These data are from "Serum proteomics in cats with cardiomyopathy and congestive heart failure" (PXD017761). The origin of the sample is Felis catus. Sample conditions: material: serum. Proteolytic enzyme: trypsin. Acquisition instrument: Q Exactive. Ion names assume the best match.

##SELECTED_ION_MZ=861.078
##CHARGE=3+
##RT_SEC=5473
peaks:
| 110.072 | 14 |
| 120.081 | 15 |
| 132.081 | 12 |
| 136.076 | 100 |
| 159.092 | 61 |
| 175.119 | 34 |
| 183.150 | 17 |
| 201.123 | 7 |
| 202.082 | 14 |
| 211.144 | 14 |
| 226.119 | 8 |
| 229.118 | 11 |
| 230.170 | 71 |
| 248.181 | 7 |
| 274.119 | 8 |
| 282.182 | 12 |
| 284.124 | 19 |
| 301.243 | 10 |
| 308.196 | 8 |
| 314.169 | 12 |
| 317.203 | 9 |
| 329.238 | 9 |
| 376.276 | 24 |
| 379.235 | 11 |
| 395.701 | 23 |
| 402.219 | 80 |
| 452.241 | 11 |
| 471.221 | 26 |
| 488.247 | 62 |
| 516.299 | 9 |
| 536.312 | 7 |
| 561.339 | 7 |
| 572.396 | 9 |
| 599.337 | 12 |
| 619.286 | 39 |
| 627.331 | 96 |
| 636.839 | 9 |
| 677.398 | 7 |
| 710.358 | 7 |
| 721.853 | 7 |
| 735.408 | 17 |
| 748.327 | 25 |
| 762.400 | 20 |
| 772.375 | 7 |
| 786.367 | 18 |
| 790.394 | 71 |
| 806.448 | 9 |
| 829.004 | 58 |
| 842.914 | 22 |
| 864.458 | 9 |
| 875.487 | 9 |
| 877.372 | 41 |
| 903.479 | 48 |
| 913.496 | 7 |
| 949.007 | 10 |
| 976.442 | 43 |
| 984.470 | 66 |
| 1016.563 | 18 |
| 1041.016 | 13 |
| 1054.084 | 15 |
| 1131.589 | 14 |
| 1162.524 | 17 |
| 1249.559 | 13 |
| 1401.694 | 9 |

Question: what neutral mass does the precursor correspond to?
2580.212 Da = 3 × (m/z − 1.00728).

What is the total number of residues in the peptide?
The peptide has 20 residues.

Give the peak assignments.
175.119 y(1), 488.247 y(4), 619.286 y(5), 748.327 y(6), 877.372 y(7), 976.442 y(8), 1162.524 y(9), 1249.559 y(10), 402.219 b(2), 627.331 b(4), 790.394 b(5), 903.479 b(6), 1016.563 b(7), 1131.589 b(8), 471.221 y(4)-NH3, 1401.694 b(11)-H2O, 599.337 a(4), 762.400 a(5), 875.487 a(6), 201.123 int LD-CO, 202.082 int SN, 226.119 int PQ, 229.118 int LD, 274.119 int SW, 136.076 Y immonium, 159.092 W immonium, 230.170 tag ion

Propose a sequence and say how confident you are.
[TMT6plex]-GDPQYLLDSNSWVEEMPSER (99%)